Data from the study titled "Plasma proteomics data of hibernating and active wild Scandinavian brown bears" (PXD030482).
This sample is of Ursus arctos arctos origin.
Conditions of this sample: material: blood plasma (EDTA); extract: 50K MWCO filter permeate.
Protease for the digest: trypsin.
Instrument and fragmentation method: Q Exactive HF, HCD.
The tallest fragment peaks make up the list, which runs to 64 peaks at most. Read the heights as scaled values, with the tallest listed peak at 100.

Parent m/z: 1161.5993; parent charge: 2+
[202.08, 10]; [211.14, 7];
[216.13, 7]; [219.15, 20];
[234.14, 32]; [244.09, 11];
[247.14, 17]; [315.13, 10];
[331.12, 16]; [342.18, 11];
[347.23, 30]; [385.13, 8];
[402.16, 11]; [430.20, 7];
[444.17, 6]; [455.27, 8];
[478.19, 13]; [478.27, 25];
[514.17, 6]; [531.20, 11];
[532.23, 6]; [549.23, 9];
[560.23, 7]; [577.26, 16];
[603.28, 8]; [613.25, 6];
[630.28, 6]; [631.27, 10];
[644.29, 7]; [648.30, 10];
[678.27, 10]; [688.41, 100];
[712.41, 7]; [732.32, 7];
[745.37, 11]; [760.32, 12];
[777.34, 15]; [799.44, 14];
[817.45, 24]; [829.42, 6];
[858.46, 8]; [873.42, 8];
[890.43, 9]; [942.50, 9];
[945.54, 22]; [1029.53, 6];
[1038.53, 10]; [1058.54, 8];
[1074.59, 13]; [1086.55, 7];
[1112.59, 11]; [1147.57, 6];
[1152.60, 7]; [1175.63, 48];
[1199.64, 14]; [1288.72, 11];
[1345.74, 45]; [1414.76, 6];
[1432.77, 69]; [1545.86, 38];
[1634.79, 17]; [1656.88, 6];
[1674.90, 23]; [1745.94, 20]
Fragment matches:
mz,ion
234.14,y2+ +SK
347.23,y3+ +L
478.27,y4+ +M
688.41,y6+ +PL
817.45,y7+ +E
945.54,y8+ +K
1074.59,y9+ +E
1175.63,y10+ +T
1288.72,y11+ +I
1345.74,y12+ +G
1432.77,y13+ +S
1545.86,y14+ +L
1674.90,y15+ +E
1745.94,y16+ +A
1038.53,y19++ +SNE
247.14,b2+ +VF
577.26,b5+ +SNE
648.30,b6+ +A
777.34,b7+ +E
890.43,b8+ +L
1147.57,b11+ +SGI
1634.79,b15+
216.13,y2-H2O+
799.44,y7-H2O+
1414.76,y13-H2O+
1656.88,y15-H2O+
1029.53,y19-H2O++
430.20,b4-H2O+
560.23,b5-NH3+
631.27,b6-NH3+
760.32,b7-NH3+
219.15,a2+
1152.60,parent-H2O++
202.08,int. SN
211.14,int. PL
244.09,int. NE
315.13,int. NEA
331.12,int. SNE
342.18,int. PLM
402.16,int. SNEA
444.17,int. NEAE
455.27,int. PLML
478.19,int. FSNE
Putative IDs:
1. VFSNEAELSGITEKEPLMLSK (0.99)
Modified residues: none; Theoretical neutral mass: 2321.1825 Da; Precursor mass error: +0.7 ppm; Matched intensity: 82%; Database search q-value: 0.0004; Precursor neutral mass: 2321.184 Da; Residues the ladder does not order: V1-F2, S3-E5, P16-L17, S20-K21